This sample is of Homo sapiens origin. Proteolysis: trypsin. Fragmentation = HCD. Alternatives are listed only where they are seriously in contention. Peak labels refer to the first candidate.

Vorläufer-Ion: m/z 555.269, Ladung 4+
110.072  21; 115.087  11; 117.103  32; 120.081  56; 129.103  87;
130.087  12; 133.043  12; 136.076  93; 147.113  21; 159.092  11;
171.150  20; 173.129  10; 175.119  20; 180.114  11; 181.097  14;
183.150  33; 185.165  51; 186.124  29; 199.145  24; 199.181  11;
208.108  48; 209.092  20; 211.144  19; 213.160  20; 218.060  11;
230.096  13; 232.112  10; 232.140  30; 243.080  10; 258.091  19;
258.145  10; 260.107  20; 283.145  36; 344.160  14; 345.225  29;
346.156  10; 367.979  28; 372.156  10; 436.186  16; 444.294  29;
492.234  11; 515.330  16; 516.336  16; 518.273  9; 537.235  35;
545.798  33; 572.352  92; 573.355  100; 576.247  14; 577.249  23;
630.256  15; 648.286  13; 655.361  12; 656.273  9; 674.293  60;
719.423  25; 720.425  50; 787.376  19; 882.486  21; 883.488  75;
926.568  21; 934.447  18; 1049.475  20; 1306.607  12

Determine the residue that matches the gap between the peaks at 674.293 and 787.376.
It works out to 113.083, which fits leucine or isoleucine (L/I) (residue mass 113.084).

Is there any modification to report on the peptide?
Yes, this peptide has carbamidomethylation on C2, carbamidomethylation on C8 and carbamidomethylation on C17.

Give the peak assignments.
imm H 110.072
imm F 120.081
y1-H2O 129.103
y1-NH3 130.087
imm C(cam) 133.043
y1 147.113
a2 232.112
y2-H2O 258.145
b2 260.107
int. C[Carbamidomethyl]GK 346.156
y3 436.186
y4 537.235
int. PC[Carbamidomethyl]GSLD 630.256
b6 655.361
y5 674.293
y6 787.376
y7 934.447
y8 1049.475
y11 1306.607

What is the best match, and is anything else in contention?
#1 VC[Carbamidomethyl]GKPLPC[Carbamidomethyl]GSLDFIHTC[Carbamidomethyl]EK	99%

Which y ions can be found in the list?
y1, y3, y4, y5, y6, y7, y8 and y11.

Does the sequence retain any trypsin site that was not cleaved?
No missed sites.